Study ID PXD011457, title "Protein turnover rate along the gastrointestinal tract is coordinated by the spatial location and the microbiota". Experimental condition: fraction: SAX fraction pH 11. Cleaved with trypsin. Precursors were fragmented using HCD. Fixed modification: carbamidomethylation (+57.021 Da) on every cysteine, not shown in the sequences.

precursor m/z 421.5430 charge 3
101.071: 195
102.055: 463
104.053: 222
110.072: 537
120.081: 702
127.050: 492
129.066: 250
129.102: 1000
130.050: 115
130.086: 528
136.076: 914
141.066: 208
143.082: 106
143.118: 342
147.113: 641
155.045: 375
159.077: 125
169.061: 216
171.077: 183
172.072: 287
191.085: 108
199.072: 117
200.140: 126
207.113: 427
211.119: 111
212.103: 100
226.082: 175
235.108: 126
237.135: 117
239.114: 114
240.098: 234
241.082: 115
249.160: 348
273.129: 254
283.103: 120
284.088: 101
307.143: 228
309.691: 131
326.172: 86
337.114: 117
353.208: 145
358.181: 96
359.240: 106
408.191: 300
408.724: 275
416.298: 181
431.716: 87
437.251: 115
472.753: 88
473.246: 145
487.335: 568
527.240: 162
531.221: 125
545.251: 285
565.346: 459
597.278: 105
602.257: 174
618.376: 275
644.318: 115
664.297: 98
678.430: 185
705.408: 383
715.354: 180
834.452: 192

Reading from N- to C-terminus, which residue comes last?
Lysine, i.e. K.

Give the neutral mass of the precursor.
Multiplying (m/z − 1.00728) by 3 gives a neutral mass of 1261.607 Da.

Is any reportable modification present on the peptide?
No modifications to list.

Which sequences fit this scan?
GNEQESMARLK
Estimated confidence: 0.99

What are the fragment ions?
101.071 = imm. Q; 102.055 = imm. E; 104.053 = imm. M; 129.102 = y_1-H2O+; 130.086 = y_1-NH3+; 147.113 = y_1+; 155.045 = b_2-NH3+; 172.072 = b_2+; 200.140 = y_3-NH3++; 283.103 = b_3-H2O+; 284.088 = b_3-NH3+; 309.691 = y_5++; 353.208 = y_6++; 408.724 = y_7-H2O++; 416.298 = y_3+; 472.753 = y_8-H2O++; 473.246 = y_8-NH3++; 487.335 = y_4+; 618.376 = y_5+; 705.408 = y_6+; 834.452 = y_7+

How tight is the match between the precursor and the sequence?
We calculate m/z 421.5434, so the error is -1.0 ppm.

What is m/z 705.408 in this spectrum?
Peak m/z 705.408 -> y_6+: the last 6 residues (SMARLK), charge 1+.

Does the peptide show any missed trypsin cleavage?
The enzyme failed to cut after R9, giving a count of 1.